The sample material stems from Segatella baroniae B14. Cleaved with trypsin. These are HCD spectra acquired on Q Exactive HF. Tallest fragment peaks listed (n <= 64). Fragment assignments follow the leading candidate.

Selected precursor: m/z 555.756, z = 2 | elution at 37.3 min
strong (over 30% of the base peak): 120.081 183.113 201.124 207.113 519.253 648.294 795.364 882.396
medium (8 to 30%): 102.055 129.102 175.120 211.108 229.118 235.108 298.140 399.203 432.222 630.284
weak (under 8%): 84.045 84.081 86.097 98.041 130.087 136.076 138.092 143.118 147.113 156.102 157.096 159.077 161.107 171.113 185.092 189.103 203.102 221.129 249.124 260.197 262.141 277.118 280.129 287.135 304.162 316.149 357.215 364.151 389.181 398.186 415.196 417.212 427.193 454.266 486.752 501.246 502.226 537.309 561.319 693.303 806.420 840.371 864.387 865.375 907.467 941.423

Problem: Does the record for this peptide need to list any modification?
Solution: The answer is no.

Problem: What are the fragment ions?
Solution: imm E-H2O 84.045 | a1 102.055 | imm F 120.081 | y1 175.120 | a2 201.124 | int. SF-CO 207.113 | b2-H2O 211.108 | b2 229.118 | int. SF 235.108 | int. FE-CO 249.124 | int. FE 277.118 | y2-NH3 287.135 | b3-H2O 298.140 | y2 304.162 | b3 316.149 | int. SFE 364.151 | y6-H2O(2+) 389.181 | y6(2+) 398.186 | y3-NH3 415.196 | y3 432.222 | y4-H2O 501.246 | y4-NH3 502.226 | y4 519.253 | y5-H2O 630.284 | y5 648.294 | y6 795.364 | y7-H2O 864.387 | y7-NH3 865.375 | y7 882.396

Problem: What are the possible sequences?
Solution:
1. EVSFESQER, firm, 99%

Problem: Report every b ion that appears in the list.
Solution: b2 and b3.

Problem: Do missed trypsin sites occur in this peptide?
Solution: No missed sites.